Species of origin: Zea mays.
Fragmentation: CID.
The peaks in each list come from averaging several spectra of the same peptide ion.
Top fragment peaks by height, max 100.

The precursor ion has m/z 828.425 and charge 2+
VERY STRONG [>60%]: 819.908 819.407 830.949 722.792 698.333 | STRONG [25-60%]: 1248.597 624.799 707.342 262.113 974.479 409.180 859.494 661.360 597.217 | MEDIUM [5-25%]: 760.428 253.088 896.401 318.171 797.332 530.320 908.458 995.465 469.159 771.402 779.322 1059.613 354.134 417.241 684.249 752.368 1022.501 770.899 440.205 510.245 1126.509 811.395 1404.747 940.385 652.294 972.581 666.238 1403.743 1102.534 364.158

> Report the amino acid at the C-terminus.
Lysine, symbol K.

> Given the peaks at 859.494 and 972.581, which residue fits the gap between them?
The observed gap, 113.087, agrees with the residue mass of leucine or isoleucine (L/I), 113.084.

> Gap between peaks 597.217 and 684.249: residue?
A difference of 87.032 is observed; it matches serine (S), residue mass 87.032.

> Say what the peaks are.
b2 at 253.088 | y3 at 318.171 | b3 at 354.134 | y4 at 417.241 | b4 at 469.159 | y5 at 530.320 | b5 at 597.217 | y6 at 661.360 | b6-H2O at 666.238 | b6 at 684.249 | b13²⁺ at 698.333 | y7 at 760.428 | y14²⁺ at 770.899 | y14²⁺ M+1 at 771.402 | b7-H2O at 779.322 | b7 at 797.332 | precursor-H2O²⁺ at 819.407 | precursor-NH3²⁺ at 819.908 | y8 at 859.494 | b8 at 896.401 | y9 at 972.581 | b9 at 995.465 | y10 at 1059.613 | b10 at 1126.509 | y13 at 1403.743 | y13 M+1 at 1404.747

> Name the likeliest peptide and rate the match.
DHTDQSIVVMLVGNK
Match confidence: 0.99

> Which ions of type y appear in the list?
y3, y4, y5, y6, y7, y8, y9, y10, y13 and y14.

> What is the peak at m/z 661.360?
mz=661.360; ion=y6; description=the last 6 residues (MLVGNK), charge 1+

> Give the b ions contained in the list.
b2, b3, b4, b5, b6, b7, b8, b9, b10 and b13.